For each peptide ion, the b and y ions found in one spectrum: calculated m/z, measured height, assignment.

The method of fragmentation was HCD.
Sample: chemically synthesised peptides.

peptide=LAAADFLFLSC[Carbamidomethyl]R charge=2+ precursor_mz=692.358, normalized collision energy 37
175.119   95 = y1; 185.128   100 = b2; 256.166   40 = b3; 422.182   30 = y3; 535.266   23 = y4
682.334   69 = y5; 795.418   36 = y6; 942.487   44 = y7; 1057.514   35 = y8; 1128.551   28 = y9
1199.588   23 = y10

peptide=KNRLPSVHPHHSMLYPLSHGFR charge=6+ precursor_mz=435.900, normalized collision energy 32
175.119   64 = y1; 258.638   21 = y4^2; 271.817   18 = y7^3; 302.154   25 = y5^2; 322.187   7 = y2
358.696   20 = y6^2; 379.209   45 = y3; 407.222   100 = y7^2; 435.243   16 = b11^3; 464.253   72 = b12^3
466.775   28 = b8^2; 482.243   3 = y12^3; 488.754   15 = y8^2; 507.933   8 = b13^3; 516.268   29 = y4
545.296   7 = y9^2; 583.831   23 = b10^2; 603.300   82 = y5; 652.360   7 = b11^2; 695.876   10 = b12^2
716.384   29 = y6; 761.396   10 = b13^2; 813.437   17 = y7; 932.542   6 = b8

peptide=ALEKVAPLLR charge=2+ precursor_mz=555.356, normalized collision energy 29
175.119   11 = y1; 185.128   35 = b2; 271.171   1 = b5^2; 288.203   1 = y2; 314.171   13 = b3
398.774   29 = y7^2; 401.287   1 = y3; 442.266   9 = b4; 463.295   26 = y8^2; 498.340   41 = y4
519.837   12 = y9^2; 541.334   28 = b5; 569.377   96 = y5; 612.372   11 = b6; 668.445   100 = y6
796.540   38 = y7; 822.508   3 = b8; 925.583   34 = y8; 935.592   3 = b9

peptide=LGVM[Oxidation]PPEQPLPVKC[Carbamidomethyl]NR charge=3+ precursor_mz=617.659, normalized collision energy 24
171.113   1 = b2; 270.181   7 = b3; 387.208   3 = y6^2; 417.217   21 = b4; 449.193   1 = y3
492.276   2 = y8^2; 514.269   1 = b5; 556.306   1 = y9^2; 669.353   7 = y11^2; 717.880   100 = y12^2
740.365   1 = b7; 773.409   11 = y6; 791.397   13 = y13^2; 840.932   1 = y14^2; 868.423   5 = b8
869.442   5 = y15^2; 983.545   1 = y8; 1078.560   1 = b10

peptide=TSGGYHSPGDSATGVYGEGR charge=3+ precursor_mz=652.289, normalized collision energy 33
175.119   14 = y1; 181.095   3 = y3^2; 189.087   15 = b2; 232.140   16 = y2; 291.138   6 = y5^2
361.183   5 = y3; 369.182   3 = y7^2; 418.204   52 = y4; 480.196   4 = b10^2; 523.712   8 = b11^2
556.254   4 = y11^2; 559.231   5 = b12^2; 581.268   100 = y5; 603.252   8 = b6; 638.265   8 = b14^2
680.336   21 = y6; 690.284   15 = b7; 737.358   64 = y7; 838.405   39 = y8; 844.358   5 = b9
909.442   4 = y9; 959.385   7 = b10; 1046.417   6 = b11; 1117.454   7 = b12; 1265.576   5 = y13

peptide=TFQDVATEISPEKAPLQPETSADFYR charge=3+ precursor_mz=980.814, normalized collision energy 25
175.119   3 = y1; 243.129   17 = y3^2; 249.123   15 = b2; 338.182   2 = y2; 377.182   10 = b3
485.251   12 = y3; 492.209   27 = b4; 543.249   40 = y9^2; 591.277   18 = b5; 600.278   5 = y4
607.278   4 = y10^2; 662.314   12 = b6; 671.315   4 = y5; 712.346   21 = y12^2; 747.865   4 = y13^2
758.347   7 = y6; 759.378   7 = b14^2; 763.362   7 = b7; 807.904   3 = b15^2; 811.912   6 = y14^2
859.394   11 = y7; 864.446   4 = b16^2; 876.434   3 = y15^2; 892.405   14 = b8; 924.960   42 = y16^2
928.475   12 = b17^2; 968.476   44 = y17^2; 988.437   7 = y8; 1005.489   8 = b9; 1025.018   26 = y18^2
1085.490   100 = y9; 1089.539   15 = y19^2; 1092.521   6 = b10; 1140.063   32 = y20^2; 1175.582   48 = y21^2
1213.548   10 = y10; 1225.116   8 = y22^2; 1282.629   15 = y23^2; 1326.632   3 = y11; 1346.659   10 = y24^2
1423.685   26 = y12; 1494.722   5 = y13; 1517.748   14 = b14; 1727.885   3 = b16; 1848.913   1 = y16
1855.944   4 = b17